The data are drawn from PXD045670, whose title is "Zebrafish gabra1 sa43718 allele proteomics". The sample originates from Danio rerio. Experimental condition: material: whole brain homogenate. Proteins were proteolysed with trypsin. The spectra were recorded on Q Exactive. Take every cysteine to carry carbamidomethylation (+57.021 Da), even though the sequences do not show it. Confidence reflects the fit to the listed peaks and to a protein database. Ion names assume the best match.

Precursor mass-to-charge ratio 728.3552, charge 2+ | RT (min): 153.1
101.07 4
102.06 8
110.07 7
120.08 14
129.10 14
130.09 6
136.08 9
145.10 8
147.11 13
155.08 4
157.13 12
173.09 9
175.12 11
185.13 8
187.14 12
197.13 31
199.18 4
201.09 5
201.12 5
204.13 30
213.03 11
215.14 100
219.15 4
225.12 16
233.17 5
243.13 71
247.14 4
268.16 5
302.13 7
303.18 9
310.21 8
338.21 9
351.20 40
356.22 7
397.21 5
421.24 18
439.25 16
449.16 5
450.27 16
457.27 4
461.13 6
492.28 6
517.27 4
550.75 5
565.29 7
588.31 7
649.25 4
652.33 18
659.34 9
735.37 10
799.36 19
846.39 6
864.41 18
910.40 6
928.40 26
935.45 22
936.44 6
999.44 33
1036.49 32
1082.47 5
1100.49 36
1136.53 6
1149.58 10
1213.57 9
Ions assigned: 147.11 [y1 +K] | 204.13 [y2 +G] | 351.20 [y3 +F] | 450.27 [y4 +V] | 565.29 [y5 +D] | 652.33 [y6 +S] | 799.36 [y7 +M[+15.9949]] | 928.40 [y8 +E] | 999.44 [y9 +A] | 1100.49 [y10 +T] | 550.75 [y10 2+] | 1213.57 [y11 +L] | 243.13 [b2 +EL] | 356.22 [b3 +L] | 457.27 [b4 +T] | 129.10 [y1-H2O] | 130.09 [y1-NH3] | 735.37 [y7-CH4SO] | 864.41 [y8-CH4SO] | 910.40 [y8-H2O] | 935.45 [y9-CH4SO] | 1036.49 [y10-CH4SO] | 1082.47 [y10-H2O] | 1149.58 [y11-CH4SO] | 225.12 [b2-H2O] | 338.21 [b3-H2O] | 439.25 [b4-H2O] | 102.06 [a1] | 215.14 [a2] | 145.10 [TA-CO internal] | 155.08 [TA-H2O internal] | 173.09 [TA internal] | 201.09 [AE internal] | 219.15 [VF-CO internal] | 247.14 [VF internal] | 302.13 [TAE internal] | 120.08 [imm F]
Plausible peptides:
1) ELLTAEM[+15.9949]SDVFGK	99%
PTMs: oxidation on M7; Theoretical neutral mass: 1454.6963 Da; Precursor mass error: -0.3 ppm; Bond coverage: 11 of 12; Protein's organism: Danio rerio; Precursor neutral mass: 1454.696 Da